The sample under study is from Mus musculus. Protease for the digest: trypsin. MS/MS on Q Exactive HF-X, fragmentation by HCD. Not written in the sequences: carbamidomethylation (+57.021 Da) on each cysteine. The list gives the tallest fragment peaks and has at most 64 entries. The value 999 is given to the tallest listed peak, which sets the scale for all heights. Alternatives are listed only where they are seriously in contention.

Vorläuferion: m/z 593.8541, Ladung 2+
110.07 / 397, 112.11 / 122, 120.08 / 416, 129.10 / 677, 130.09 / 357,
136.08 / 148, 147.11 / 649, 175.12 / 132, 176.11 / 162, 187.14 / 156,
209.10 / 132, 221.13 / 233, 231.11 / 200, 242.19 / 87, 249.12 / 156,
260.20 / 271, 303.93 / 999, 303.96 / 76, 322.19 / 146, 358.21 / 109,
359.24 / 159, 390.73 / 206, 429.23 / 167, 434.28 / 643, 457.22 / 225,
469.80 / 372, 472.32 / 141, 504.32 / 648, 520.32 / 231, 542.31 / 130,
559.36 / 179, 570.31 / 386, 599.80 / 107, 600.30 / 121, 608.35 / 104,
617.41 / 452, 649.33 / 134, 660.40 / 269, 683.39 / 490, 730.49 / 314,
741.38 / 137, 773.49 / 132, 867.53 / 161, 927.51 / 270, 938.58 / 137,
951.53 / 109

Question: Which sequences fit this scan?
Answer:
1. FTAHIIPFLK	near certain, 99%

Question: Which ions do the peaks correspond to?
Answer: 110.07 = immonium H; 120.08 = immonium F; 129.10 = y1-H2O; 130.09 = y1-NH3; 147.11 = y1; 209.10 = int(AH); 221.13 = a2; 231.11 = b2-H2O; 242.19 = y2-H2O; 249.12 = b2; 260.20 = y2; 322.19 = int(AHI); 390.73 = b7 2+; 429.23 = a4; 434.28 = y7 2+; 457.22 = b4; 469.80 = y8 2+; 504.32 = y4; 520.32 = y9 2+; 542.31 = a5; 570.31 = b5; 617.41 = y5; 683.39 = b6; 730.49 = y6; 927.51 = b8; 938.58 = y8

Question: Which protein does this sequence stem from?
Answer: Palmitoyl-protein thioesterase 1 (Ppt1, O88531), residues 297 to 306.

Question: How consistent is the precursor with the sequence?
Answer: Error in ppm: +2.2 (calculated m/z 593.8528).

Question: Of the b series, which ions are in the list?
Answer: b2, b4, b5, b6, b7 and b8.